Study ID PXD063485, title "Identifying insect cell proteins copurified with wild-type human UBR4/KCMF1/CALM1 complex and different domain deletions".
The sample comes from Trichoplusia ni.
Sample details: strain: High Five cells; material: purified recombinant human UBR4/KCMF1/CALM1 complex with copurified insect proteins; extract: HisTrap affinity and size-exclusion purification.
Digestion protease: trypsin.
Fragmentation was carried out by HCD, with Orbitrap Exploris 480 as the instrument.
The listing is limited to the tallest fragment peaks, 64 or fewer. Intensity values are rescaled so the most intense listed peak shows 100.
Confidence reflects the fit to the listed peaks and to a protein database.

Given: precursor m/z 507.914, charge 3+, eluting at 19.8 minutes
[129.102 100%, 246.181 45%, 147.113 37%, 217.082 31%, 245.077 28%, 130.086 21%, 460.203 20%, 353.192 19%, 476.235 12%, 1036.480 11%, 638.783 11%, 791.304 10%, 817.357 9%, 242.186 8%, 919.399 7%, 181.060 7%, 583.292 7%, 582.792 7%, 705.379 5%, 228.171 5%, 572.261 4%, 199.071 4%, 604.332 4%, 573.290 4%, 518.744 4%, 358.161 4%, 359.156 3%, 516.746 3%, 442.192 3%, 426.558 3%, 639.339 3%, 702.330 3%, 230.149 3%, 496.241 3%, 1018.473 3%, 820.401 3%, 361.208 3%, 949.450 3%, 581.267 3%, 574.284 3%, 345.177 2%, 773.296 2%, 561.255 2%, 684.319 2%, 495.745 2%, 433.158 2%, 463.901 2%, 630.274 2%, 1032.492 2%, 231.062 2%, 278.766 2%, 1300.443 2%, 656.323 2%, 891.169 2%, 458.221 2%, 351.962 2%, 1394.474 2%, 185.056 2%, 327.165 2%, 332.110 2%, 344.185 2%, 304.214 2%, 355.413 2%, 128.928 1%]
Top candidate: DEIKSEDTKDDVK, high
Modified residues: none
Explained intensity: 86%
Bond coverage: 11 of 12
What each peak is:
[129.102 100% <y1-H2O>, 246.181 45% <y2>, 147.113 37% <y1>, 217.082 31% <a2>, 245.077 28% <b2>, 130.086 21% <y1-NH3>, 460.203 20% <int KSED>, 353.192 19% <y6 2+>, 476.235 12% <y4>, 1036.480 11% <y9>, 638.783 11% <b11 2+>, 791.304 10% <?>, 817.357 9% <b7>, 242.186 8% <int IK>, 919.399 7% <?>, 181.060 7% <?>, 583.292 7% <y10 2+ isotope>, 582.792 7% <y10 2+>, 705.379 5% <y6>, 228.171 5% <y2-H2O>, 572.261 4% <b10-H2O 2+>, 199.071 4% <?>, 604.332 4% <y5>, 573.290 4% <b5>, 518.744 4% <y9 2+>, 358.161 4% <b3>, 359.156 3% <int KDD>, 516.746 3% <?>, 442.192 3% <?>, 426.558 3% <y11 3+>, 639.339 3% <y11 2+>, 702.330 3% <b6>, 230.149 3% <int TK>, 496.241 3% <?>, 1018.473 3% <y9-H2O>, 820.401 3% <y7>, 361.208 3% <y3>, 949.450 3% <y8>, 581.267 3% <b10 2+>, 574.284 3% <?>, 345.177 2% <int KSE>, 773.296 2% <?>, 561.255 2% <?>, 684.319 2% <b6-H2O>, 495.745 2% <?>, 433.158 2% <int SEDT>, 463.901 2% <?>, 630.274 2% <?>, 1032.492 2% <?>, 231.062 2% <int DD>, 278.766 2% <?>, 1300.443 2% <?>, 656.323 2% <?>, 891.169 2% <?>, 458.221 2% <y4-H2O>, 351.962 2% <?>, 1394.474 2% <?>, 185.056 2% <?>, 327.165 2% <int KSE-H2O>, 332.110 2% <int SED>, 344.185 2% <y3-NH3>, 304.214 2% <?>, 355.413 2% <?>, 128.928 1% <?>]